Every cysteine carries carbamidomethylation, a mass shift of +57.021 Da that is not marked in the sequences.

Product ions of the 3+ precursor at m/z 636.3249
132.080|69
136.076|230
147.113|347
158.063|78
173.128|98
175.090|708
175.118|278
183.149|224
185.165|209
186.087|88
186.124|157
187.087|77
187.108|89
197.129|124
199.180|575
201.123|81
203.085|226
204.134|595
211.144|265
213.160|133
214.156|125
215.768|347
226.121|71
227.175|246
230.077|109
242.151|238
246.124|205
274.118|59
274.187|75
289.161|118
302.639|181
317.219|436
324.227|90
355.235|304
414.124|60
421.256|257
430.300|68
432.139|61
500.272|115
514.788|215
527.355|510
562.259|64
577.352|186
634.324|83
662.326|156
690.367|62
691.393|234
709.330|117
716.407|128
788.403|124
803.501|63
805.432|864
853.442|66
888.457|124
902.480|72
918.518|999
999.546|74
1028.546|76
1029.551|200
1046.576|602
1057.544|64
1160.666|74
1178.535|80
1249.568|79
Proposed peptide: MANDDSLNKDYLPIIGK
P(correct): 0.99
Calculated monoisotopic mass: 1905.9506 Da
Precursor mass error: +1.2 ppm
Share of listed intensity explained: 29%
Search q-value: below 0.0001
Organism: Echinococcus multilocularis
Residues whose order the peaks leave open: N3-L7, N8-D10, Y11-L12
Peak identities:
immonium Y 136.076
y1 147.113
a2 175.090
y2-H2O 186.124
y2-NH3 187.108
b2 203.085
y2 204.134
y3 317.219
int LPI 324.227
y4 430.300
int NDDS 432.139
y5 527.355
y7 803.501
y16^2 888.457
y10 1160.666
Probable second peptide in the scan: LLQINNGVFVR/2 at m/z 636.88, with y1 175.118, b2 227.175, y2 274.187, b3 355.235, y3 421.256, y6 691.393, y7 805.432, y8 918.518, y9 1046.576

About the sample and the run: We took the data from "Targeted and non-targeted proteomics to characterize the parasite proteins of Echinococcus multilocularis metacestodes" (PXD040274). The biological material was derived from Echinococcus multilocularis. Vesicle tissue lysed in 8 M urea, reduced, alkylated, short SDS-PAGE, lane cut into five slices, in-gel trypsin digestion; nanoLC C18 40-min gradient on Q Exactive, data-dependent top-10 label-free acquisition. Conditions of this sample: material: metacestode vesicle tissue; method: nanoLC C18, Q Exactive, data-dependent label-free. Cleavage enzyme: trypsin. Fragmentation used: HCD.